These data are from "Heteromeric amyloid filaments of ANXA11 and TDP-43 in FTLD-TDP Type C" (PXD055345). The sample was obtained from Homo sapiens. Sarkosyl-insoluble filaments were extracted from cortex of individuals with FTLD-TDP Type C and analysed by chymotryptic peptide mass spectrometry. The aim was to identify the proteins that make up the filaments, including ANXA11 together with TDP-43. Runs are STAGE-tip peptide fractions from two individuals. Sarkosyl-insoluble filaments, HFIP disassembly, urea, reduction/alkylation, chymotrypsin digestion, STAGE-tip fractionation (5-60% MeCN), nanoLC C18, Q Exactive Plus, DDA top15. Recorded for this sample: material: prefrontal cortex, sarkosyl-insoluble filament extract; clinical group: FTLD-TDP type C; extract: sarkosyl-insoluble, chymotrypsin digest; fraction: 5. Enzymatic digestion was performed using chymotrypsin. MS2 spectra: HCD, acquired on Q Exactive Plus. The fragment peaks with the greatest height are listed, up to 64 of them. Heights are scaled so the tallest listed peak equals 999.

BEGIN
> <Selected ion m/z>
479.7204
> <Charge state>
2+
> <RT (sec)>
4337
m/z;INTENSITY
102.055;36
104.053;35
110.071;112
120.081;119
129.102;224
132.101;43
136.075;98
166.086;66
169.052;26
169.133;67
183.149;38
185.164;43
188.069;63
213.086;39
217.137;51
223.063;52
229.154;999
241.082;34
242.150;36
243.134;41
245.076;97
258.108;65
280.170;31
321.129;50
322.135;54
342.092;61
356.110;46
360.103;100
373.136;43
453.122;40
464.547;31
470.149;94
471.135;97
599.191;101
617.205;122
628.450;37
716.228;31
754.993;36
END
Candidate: QEDDEIPL
Reliability: almost certain
Modifications: none | Molecular formula: C40H63N9O18 | Monoisotopic mass: 957.4291 Da | Matched intensity: 59% | Bonds covered: 5 of 7 | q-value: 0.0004 | Protein match: Cytochrome c oxidase subunit 7A2, mitochondrial (COX7A2, P14406) | Protein positions: 36-43 | Taxon: Homo sapiens | Precursor neutral mass: 957.426 Da
Peak annotations:
m/z 102.055: immonium E
m/z 132.101: y1
m/z 229.154: y2
m/z 241.082: b2-17
m/z 243.134: EI internal
m/z 245.076: ED internal
m/z 258.108: b2
m/z 342.092: EDD-18 internal
m/z 356.110: b3-17
m/z 360.103: EDD internal
m/z 373.136: b3
m/z 470.149: b4-18
m/z 471.135: b4-17
m/z 599.191: b5-18
m/z 617.205: b5